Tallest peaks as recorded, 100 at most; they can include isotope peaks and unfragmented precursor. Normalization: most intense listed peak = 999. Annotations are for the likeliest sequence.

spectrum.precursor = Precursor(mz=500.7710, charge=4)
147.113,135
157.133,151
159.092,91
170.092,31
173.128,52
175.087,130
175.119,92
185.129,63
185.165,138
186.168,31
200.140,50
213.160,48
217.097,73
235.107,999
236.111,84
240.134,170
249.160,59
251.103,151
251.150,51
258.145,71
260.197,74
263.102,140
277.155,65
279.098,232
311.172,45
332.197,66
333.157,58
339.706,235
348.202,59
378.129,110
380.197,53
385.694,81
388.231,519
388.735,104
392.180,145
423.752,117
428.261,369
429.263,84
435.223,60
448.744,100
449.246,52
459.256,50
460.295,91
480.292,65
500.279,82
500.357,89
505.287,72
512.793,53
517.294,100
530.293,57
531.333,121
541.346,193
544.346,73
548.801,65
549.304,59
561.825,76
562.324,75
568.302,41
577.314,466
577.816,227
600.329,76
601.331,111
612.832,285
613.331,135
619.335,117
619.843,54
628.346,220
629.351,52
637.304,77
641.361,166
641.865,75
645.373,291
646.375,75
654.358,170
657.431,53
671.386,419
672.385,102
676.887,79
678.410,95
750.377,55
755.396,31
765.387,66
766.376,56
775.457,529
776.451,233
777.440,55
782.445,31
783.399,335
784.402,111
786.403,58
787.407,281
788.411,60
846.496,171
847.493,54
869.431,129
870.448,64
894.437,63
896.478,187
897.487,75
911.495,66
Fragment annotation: 147.11 [y1] | 200.14 [b2] | 240.13 [int GSL-H2O] | 258.15 [int GSL] | 260.20 [y2] | 332.20 [int ALF] | 333.16 [int FAN] | 380.20 [b7-NH3++] | 448.74 [y7++] | 449.25 [y7++ M+1] | 460.30 [b4] | 505.29 [y8++] | 517.29 [y4] | 531.33 [b5] | 548.80 [y9++] | 549.30 [y9++ M+1] | 568.30 [y10-H2O++] | 577.31 [y10++] | 577.82 [y10++ M+1] | 600.33 [b12-H2O++] | 612.83 [y11++] | 613.33 [y11++ M+1] | 628.35 [b6-NH3] | 629.35 [b6-NH3 M+1] | 645.37 [b6] | 646.38 [b6 M+1] | 654.36 [y5] | 765.39 [y6-H2O] | 766.38 [y6-NH3] | 783.40 [y6] | 784.40 [y6 M+1] | 896.48 [y7] | 897.49 [y7 M+1]
Possible sequences:
  KALFANMAGSLIEHEQIK (confidence 99%)
Modifications: none | Formula: C89H146N24O26S | Precursor error: -0.6 ppm | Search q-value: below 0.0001 | From protein: Large ribosomal subunit protein bL17 (rplQ, A1B053) | Observed mass: 1999.055 Da | Stretches of unproven order: K1-A2, L3-F4, E15-Q16

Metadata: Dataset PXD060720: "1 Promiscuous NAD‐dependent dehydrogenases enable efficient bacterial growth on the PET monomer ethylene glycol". The sample was taken from Paracoccus denitrificans SD1. Recorded for this sample: material: cells. The proteins underwent trypsin digestion. Spectra from Orbitrap Exploris 480, fragmentation method HCD.